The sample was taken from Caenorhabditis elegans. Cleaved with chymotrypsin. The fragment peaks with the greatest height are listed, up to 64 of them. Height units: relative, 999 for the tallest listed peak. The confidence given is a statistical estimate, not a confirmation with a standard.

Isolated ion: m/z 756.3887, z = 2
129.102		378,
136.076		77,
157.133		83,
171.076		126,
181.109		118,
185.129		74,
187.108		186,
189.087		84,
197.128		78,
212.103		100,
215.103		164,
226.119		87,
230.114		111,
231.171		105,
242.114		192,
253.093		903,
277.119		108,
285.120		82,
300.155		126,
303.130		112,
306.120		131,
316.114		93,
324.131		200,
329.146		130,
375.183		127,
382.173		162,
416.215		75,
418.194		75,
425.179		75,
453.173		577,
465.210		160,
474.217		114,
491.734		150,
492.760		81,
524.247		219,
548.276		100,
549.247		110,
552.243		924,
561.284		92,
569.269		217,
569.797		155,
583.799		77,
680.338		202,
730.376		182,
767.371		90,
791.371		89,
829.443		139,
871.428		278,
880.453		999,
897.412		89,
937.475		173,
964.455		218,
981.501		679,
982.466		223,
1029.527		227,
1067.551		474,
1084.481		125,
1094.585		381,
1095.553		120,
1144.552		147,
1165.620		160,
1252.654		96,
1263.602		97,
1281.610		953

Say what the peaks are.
{"231.171": "y2", "253.093": "b2", "324.131": "b3", "453.173": "b4", "552.243": "b5", "680.338": "b6", "767.371": "b7", "982.466": "b9", "491.734": "b9^2+", "1095.553": "b10", "548.276": "b10^2+", "583.799": "b11^2+", "1281.610": "b12", "306.120": "b3-H2O", "375.183": "b7-H2O^2+", "964.455": "b9-H2O", "1263.602": "b12-H2O", "425.179": "a4", "524.247": "a5", "1067.551": "a10", "285.120": "internal SSQ-H2O", "300.155": "internal AEV", "303.130": "internal SSQ", "316.114": "internal DAE", "416.215": "internal SSQI"}

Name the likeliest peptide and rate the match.
HDAEVKSSQIADVL
Reliability: 99%
Runners-up: n/a

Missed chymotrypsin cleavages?
Missed cleavages: none.